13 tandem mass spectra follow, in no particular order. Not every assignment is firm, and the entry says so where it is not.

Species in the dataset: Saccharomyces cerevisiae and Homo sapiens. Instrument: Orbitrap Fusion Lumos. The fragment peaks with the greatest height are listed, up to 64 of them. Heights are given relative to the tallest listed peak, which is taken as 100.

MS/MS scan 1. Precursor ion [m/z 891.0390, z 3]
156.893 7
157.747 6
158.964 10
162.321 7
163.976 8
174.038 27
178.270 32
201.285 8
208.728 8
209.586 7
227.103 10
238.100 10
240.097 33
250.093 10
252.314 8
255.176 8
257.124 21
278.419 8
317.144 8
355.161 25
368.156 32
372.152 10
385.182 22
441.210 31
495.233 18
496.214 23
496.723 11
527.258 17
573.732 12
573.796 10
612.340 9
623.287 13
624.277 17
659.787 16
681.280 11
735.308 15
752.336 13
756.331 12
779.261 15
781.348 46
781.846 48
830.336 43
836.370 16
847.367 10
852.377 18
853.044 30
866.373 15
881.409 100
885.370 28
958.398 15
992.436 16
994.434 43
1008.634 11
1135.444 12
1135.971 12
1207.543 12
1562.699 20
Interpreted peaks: nothing assigned
Best hit: unidentified

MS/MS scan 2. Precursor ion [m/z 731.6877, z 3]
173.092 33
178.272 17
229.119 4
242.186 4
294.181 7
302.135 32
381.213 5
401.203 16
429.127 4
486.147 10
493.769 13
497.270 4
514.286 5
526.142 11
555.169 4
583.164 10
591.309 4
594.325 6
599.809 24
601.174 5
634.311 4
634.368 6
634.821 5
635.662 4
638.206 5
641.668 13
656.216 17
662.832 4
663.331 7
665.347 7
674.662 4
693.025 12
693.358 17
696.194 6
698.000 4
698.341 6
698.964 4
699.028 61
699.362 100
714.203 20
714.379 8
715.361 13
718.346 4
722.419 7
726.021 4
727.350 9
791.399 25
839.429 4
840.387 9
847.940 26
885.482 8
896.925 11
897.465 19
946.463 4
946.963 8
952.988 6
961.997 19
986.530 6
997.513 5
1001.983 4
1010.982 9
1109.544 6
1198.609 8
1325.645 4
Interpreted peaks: 294.181 y2 | 381.213 y3 | 594.325 y5 | 722.419 y6 | 885.482 y7 | 986.530 y8 | 493.769 y8^2 | 1198.609 y10 | 599.809 y10^2 | 840.387 y14^2 | 896.925 y15^2 | 946.463 y16^2 | 1010.982 y17^2 | 698.000 y18^3 | 173.092 b2 | 302.135 b3 | 401.203 b4 | 514.286 b5 | 662.832 y12-H3PO4^2 | 727.350 y13-H3PO4^2 | 791.399 y14-H3PO4^2 | 847.940 y15-H3PO4^2 | 961.997 y17-H3PO4^2 | 1001.983 y17-H2O^2 | 997.513 y18-H3PO4^2 | 897.465 b9-H3PO4 | 1109.544 b11-H3PO4 | 699.028 parent-H3PO4^3 | 229.119 internal EV | 242.186 internal IK | 698.341 y18^3 iso1 | 699.362 parent-H3PO4^3 iso1 | 946.963 y16^2 iso1
Best hit: TAEVIKEGS[Phospho]PDTYKNVSFK
Conf.: firm
Other possibilities: nothing close
Residues the ladder does not order: K6-S9, P10-D11, N15-V16, F18-K19

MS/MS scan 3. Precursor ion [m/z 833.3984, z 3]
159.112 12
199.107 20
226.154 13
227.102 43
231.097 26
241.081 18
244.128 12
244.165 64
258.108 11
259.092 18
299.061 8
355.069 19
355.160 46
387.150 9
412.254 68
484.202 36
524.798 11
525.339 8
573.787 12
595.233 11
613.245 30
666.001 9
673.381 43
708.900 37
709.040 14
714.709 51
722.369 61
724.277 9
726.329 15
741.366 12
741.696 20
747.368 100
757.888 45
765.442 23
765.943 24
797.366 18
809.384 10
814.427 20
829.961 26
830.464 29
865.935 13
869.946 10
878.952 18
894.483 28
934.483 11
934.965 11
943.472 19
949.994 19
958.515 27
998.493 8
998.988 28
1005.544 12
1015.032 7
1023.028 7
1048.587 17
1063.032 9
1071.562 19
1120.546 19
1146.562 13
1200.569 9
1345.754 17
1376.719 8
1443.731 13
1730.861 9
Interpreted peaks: 244.165 y2 | 412.254 y4 | 525.339 y5 | 1146.562 y10 | 573.787 y10^2 | 1443.731 y13 | 722.369 y13^2 | 757.888 y14^2 | 814.427 y15^2 | 878.952 y16^2 | 943.472 y17^2 | 1120.546 y20^2 | 747.368 y20^3 | 259.092 b2 | 613.245 b5 | 226.154 y2-H2O | 1048.587 y10-H3PO4 | 524.798 y10-H3PO4^2 | 1345.754 y13-H3PO4 | 673.381 y13-H3PO4^2 | 708.900 y14-H3PO4^2 | 765.442 y15-H3PO4^2 | 829.961 y16-H3PO4^2 | 869.946 y16-H2O^2 | 894.483 y17-H3PO4^2 | 934.965 y17-NH3^2 | 958.515 y18-H3PO4^2 | 998.493 y18-H2O^2 | 998.988 y18-NH3^2 | 1023.028 y19-H3PO4^2 | 1071.562 y20-H3PO4^2 | 241.081 b2-H2O | 595.233 b5-H2O | 724.277 b6-H2O | 231.097 a2 | 199.107 internal EP-CO | 227.102 internal EP | 258.108 internal EQ | 355.160 internal PEQ | 387.150 internal EQE | 484.202 internal EPEQ | 726.329 internal PEQEEI | 765.943 y15-H3PO4^2 iso1 | 830.464 y16-H3PO4^2 iso1
Best hit: EEPEQEEIAPSLPS[Phospho]RNSIPAPK
Conf.: tentative
Other possibilities: EEPEQEEIAPSLPSRNS[Phospho]IPAPK - tentative
The fragments leave the site open.

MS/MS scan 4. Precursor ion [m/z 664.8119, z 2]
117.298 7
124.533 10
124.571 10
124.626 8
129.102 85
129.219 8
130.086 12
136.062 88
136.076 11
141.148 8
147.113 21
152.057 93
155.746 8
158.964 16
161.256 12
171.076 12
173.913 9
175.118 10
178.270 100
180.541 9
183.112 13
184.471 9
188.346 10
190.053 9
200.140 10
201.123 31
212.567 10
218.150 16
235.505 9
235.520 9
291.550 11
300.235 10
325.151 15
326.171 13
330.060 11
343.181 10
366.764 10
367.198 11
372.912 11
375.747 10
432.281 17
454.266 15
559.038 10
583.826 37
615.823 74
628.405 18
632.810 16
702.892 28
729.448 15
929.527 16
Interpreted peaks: 147.113 y1 | 218.150 y2 | 432.281 y4 | 628.405 y6 | 729.448 y7 | 190.053 b1 | 129.102 y1-H2O | 130.086 y1-NH3 | 200.140 y2-H2O | 201.123 y2-NH3 | 615.823 parent-H3PO4^2 | 632.810 parent-CH4SO^2
Best hit: [Acetyl]-M[Oxidation]DS[Phospho]KTPVTLAK
Conf.: fair
Other possibilities: [Acetyl]-M[Oxidation]DSKT[Phospho]PVTLAK - speculative
The fragments leave the site open.

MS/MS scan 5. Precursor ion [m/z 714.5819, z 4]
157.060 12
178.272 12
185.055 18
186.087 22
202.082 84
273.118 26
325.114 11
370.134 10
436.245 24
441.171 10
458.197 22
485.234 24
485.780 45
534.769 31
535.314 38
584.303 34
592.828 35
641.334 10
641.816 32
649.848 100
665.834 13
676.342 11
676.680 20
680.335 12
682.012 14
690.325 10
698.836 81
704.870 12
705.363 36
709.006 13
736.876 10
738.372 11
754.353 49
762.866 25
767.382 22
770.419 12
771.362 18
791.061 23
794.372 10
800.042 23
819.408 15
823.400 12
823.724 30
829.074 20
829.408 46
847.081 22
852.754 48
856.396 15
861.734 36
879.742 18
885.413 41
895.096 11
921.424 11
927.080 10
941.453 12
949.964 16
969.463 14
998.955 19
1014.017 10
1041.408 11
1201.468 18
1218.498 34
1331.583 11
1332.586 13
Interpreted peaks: 969.463 y9 | 485.234 y9^2 | 534.769 y10^2 | 584.303 y11^2 | 641.816 y12^2 | 698.836 y13^2 | 762.866 y14^2 | 819.408 y15^2 | 998.955 y18^2 | 709.006 y19^3 | 800.042 y21^3 | 823.724 y22^3 | 861.734 y23^3 | 885.413 y24^3 | 202.082 b2 | 273.118 b3 | 458.197 b5 | 1218.498 b11 | 1331.583 b12 | 436.245 y9-H3PO4^2 | 485.780 y10-H3PO4^2 | 535.314 y11-H3PO4^2 | 592.828 y12-H3PO4^2 | 649.848 y13-H3PO4^2 | 690.325 y13-NH3^2 | 770.419 y15-H3PO4^2 | 949.964 y18-H3PO4^2 | 1014.017 y19-H3PO4^2 | 185.055 b2-NH3 | 370.134 b4-NH3 | 441.171 b5-NH3 | 1201.468 b11-NH3 | 1332.586 b25-NH3^2 | 186.087 internal NA
Best hit: SNANASWKDDELQNDVVGSAAGKRS[Phospho]R
Conf.: tentative
Other possibilities: SNANASWKDDELQNDVVGS[Phospho]AAGKRSR - tentative
The fragments leave the site open.

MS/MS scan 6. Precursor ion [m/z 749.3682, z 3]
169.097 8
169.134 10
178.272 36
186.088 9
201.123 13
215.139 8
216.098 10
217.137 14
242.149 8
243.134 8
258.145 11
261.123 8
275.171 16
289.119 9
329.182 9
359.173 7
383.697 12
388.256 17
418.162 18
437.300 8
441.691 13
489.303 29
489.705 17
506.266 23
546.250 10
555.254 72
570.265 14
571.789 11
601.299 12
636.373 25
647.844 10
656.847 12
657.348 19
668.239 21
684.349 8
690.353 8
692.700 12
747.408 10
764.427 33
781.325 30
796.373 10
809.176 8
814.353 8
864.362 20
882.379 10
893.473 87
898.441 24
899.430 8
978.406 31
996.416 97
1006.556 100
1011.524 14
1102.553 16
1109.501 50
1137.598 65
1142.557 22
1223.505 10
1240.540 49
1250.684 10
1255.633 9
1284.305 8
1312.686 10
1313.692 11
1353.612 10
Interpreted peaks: 275.171 y2 | 388.256 y3 | 489.303 y4 | 636.373 y5 | 764.427 y6 | 893.473 y7 | 1006.556 y8 | 1137.598 y9 | 1250.684 y10 | 668.239 b5 | 781.325 b6 | 882.379 b7 | 441.691 b7^2 | 996.416 b8 | 1109.501 b9 | 555.254 b9^2 | 1240.540 b10 | 258.145 y2-NH3 | 747.408 y6-NH3 | 570.265 b5-H3PO4 | 864.362 b7-H2O | 898.441 b8-H3PO4 | 978.406 b8-H2O | 489.705 b8-H2O^2 | 1011.524 b9-H3PO4 | 506.266 b9-H3PO4^2 | 546.250 b9-H2O^2 | 1142.557 b10-H3PO4 | 1223.505 b10-NH3 | 571.789 b10-H3PO4^2 | 215.139 internal LT | 216.098 internal SQ | 242.149 internal LQ | 243.134 internal EL | 329.182 internal LTN | 359.173 internal NLM | 899.430 b8-H3PO4 iso1
Best hit: RSQS[Phospho]ELTNLMIEQFTLQK
Conf.: tentative
Other possibilities: RS[Phospho]QSELTNLMIEQFTLQK - tentative
The fragments leave the site open.

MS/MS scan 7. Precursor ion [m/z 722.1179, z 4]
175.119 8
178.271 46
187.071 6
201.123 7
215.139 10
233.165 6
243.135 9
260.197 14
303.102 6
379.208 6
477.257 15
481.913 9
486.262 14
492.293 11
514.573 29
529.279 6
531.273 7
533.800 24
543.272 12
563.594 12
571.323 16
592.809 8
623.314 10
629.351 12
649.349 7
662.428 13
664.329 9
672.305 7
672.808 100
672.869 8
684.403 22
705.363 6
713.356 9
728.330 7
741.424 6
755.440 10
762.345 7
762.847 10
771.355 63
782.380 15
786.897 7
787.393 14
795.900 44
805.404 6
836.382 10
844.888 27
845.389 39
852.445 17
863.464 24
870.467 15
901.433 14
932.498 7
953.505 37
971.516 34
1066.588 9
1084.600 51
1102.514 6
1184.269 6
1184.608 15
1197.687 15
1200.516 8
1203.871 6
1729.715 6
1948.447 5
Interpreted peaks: 379.208 y3 | 492.293 y4 | 629.351 y5 | 863.464 y7 | 672.305 y11^2 | 771.355 y13^2 | 514.573 y13^3 | 844.888 y14^2 | 563.594 y14^3 | 901.433 y15^2 | 805.404 y21^3 | 571.323 b5 | 684.403 b6 | 755.440 b7 | 870.467 b8 | 971.516 b9 | 486.262 b9^2 | 1084.600 b10 | 1197.687 b11 | 623.314 y11-H3PO4^2 | 762.345 y13-H2O^2 | 762.847 y13-NH3^2 | 795.900 y14-H3PO4^2 | 836.382 y14-NH3^2 | 953.505 b9-H2O | 477.257 b9-H2O^2 | 1066.588 b10-H2O | 533.800 b10-H2O^2 | 187.071 internal AD | 201.123 internal TV | 215.139 internal TL | 845.389 y14^2 iso1
Best hit: KQNTVIADTLIFPTNQAS[Phospho]PHHIFRG
Conf.: firm
Other possibilities: nothing close
Residues the ladder does not order: K1-T4, P13-T14, N15-S18, P19-H20, F23-G25

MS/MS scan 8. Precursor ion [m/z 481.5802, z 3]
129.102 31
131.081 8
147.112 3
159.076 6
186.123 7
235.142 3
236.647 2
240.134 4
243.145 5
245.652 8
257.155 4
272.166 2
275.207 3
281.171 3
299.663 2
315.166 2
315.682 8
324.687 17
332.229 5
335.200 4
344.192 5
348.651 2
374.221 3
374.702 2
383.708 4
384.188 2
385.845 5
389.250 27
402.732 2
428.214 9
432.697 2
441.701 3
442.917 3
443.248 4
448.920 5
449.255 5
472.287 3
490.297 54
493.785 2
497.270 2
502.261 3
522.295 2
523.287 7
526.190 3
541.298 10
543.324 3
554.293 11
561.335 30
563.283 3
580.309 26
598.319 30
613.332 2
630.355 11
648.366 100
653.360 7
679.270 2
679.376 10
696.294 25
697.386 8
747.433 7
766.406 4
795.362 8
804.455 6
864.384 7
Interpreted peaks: 147.112 y1 | 275.207 y2 | 332.229 y3 | 389.250 y4 | 490.297 y5 | 245.652 y5^2 | 561.335 y6 | 281.171 y6^2 | 648.366 y7 | 324.687 y7^2 | 747.433 y8 | 374.221 y8^2 | 804.455 y9 | 402.732 y9^2 | 526.190 b4 | 696.294 b6 | 348.651 b6^2 | 795.362 b7 | 441.701 b8^2 | 129.102 y1-H2O | 472.287 y5-H2O | 236.647 y5-H2O^2 | 543.324 y6-H2O | 272.166 y6-H2O^2 | 630.355 y7-H2O | 315.682 y7-H2O^2 | 493.785 y11-H3PO4^2 | 240.134 b2-H2O | 428.214 b4-H3PO4 | 541.298 b5-H3PO4 | 598.319 b6-H3PO4 | 679.270 b6-NH3 | 299.663 b6-H3PO4^2 | 697.386 b7-H3PO4 | 864.384 b8-H2O | 432.697 b8-H2O^2 | 448.920 parent-H3PO4^3 | 131.081 internal SA-CO | 159.076 internal SA | 186.123 internal GK | 243.145 internal GGK | 315.166 internal GVSA | 344.192 internal TGGK | 449.255 parent-H3PO4^3 iso1
Best hit: KETS[Phospho]IGVSATGGKK
Conf.: good
Other possibilities: KET[Phospho]SIGVSATGGKK - speculative
The fragments leave the site open.
Residues the ladder does not order: K1-S4

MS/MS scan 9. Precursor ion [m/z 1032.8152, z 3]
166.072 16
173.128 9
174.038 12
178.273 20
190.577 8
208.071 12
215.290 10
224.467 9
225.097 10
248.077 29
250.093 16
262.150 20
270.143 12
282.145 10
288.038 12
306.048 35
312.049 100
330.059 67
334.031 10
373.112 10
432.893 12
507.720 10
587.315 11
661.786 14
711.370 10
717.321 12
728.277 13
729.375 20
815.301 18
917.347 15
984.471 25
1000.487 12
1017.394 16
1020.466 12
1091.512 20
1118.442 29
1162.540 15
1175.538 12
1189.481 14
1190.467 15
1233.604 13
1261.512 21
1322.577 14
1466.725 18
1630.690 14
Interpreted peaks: nothing assigned
Best hit: unidentified

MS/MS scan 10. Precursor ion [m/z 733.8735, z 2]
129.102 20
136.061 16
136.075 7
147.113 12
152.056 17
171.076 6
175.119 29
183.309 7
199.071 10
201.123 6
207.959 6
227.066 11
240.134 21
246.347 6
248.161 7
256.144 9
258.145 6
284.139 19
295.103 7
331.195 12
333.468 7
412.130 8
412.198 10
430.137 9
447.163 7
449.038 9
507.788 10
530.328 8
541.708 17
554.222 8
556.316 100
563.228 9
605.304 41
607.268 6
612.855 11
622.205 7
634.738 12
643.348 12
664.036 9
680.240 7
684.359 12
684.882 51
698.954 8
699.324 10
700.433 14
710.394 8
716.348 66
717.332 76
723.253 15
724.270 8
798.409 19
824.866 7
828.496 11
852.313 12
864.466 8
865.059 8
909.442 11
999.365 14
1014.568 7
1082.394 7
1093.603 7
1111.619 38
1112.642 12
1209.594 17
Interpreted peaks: 147.113 y1 | 248.161 y2 | 798.409 y7 | 1209.594 y10 | 605.304 y10^2 | 258.145 b3 | 129.102 y1-H2O | 331.195 y3-H3PO4 | 530.328 y5-H3PO4 | 700.433 y7-H3PO4 | 828.496 y8-H3PO4 | 909.442 y8-NH3 | 1014.568 y9-H3PO4 | 507.788 y9-H3PO4^2 | 1111.619 y10-H3PO4 | 556.316 y10-H3PO4^2 | 612.855 y11-H3PO4^2 | 240.134 b3-H2O | 684.882 parent-H3PO4^2 | 201.123 internal SL | 256.144 internal PW-CO | 284.139 internal PW | 412.198 internal PWQ | 710.394 internal PWQGLK
Best hit: GSLPWQGLKAT[Phospho]TK
Conf.: fair
Other possibilities: GSLPWQGLKATT[Phospho]K - speculative
The fragments leave the site open.

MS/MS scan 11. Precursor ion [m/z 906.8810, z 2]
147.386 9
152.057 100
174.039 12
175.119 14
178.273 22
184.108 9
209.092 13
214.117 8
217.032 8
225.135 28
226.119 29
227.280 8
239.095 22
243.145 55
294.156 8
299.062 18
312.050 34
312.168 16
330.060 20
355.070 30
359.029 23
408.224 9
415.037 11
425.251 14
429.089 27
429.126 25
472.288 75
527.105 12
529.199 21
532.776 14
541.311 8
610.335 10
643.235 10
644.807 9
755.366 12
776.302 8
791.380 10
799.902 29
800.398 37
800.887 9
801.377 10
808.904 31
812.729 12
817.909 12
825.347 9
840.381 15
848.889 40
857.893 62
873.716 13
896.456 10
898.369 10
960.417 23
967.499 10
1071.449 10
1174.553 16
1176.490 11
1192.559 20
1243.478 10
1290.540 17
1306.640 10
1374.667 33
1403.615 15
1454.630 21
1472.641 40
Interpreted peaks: 175.119 y1 | 472.288 y4 | 960.417 y8 | 1176.490 y10 | 1290.540 y11 | 1403.615 y12 | 243.145 b2 | 541.311 y5-H3PO4 | 1071.449 y9-H2O | 1192.559 y11-H3PO4 | 1472.641 y13-H3PO4 | 225.135 b2-H2O | 226.119 b2-NH3 | 312.168 b3-H3PO4 | 425.251 b4-H3PO4 | 755.366 b7-H3PO4 | 857.893 parent-H3PO4^2 | 898.369 parent-NH3^2
Best hit: NKS[Phospho]INSESFSS[Phospho]PSLR
Conf.: good
Other possibilities: nothing close
Residues the ladder does not order: N1-K2, S6-E7, S8-S11, P12-L14

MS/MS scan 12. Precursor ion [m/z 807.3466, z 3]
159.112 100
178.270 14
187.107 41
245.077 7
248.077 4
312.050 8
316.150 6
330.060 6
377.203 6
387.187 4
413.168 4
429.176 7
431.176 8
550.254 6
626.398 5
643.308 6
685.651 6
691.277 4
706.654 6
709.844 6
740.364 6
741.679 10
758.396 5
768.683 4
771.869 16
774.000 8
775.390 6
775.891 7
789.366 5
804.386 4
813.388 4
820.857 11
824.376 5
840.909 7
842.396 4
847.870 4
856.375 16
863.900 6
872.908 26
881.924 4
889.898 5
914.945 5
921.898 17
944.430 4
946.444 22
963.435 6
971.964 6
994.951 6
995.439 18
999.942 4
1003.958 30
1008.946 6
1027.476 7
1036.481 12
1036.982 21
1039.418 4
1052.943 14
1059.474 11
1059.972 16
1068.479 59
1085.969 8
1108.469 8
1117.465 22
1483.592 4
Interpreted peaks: nothing assigned
Best hit: no reliable match

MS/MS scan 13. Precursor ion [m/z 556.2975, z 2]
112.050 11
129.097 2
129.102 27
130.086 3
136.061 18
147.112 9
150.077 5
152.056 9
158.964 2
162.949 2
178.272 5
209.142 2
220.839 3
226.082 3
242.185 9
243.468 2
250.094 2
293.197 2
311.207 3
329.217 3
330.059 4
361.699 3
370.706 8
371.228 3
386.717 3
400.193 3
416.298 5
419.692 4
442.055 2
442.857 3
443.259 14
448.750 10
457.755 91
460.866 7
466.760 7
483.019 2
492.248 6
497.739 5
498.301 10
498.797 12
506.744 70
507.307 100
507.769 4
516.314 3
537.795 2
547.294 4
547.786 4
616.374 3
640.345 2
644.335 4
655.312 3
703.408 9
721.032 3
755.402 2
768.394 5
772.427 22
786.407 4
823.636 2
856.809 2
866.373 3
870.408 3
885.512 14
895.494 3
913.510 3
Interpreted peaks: 147.112 y1 | 416.298 y3 | 616.374 y5 | 703.408 y6 | 870.408 y7 | 492.248 y8^2 | 242.185 b2 | 129.102 y1-H2O | 130.086 y1-NH3 | 772.427 y7-H3PO4 | 386.717 y7-H3PO4^2 | 885.512 y8-H3PO4 | 443.259 y8-H3PO4^2 | 311.207 b3-H3PO4 | 507.307 parent-H3PO4^2 | 547.294 parent-H2O^2 | 547.786 parent-NH3^2
Best hit: KLS[Phospho]SAELRK
Conf.: good
Other possibilities: KLSS[Phospho]AELRK - speculative
The fragments leave the site open.
Residues the ladder does not order: A5-E6, L7-R8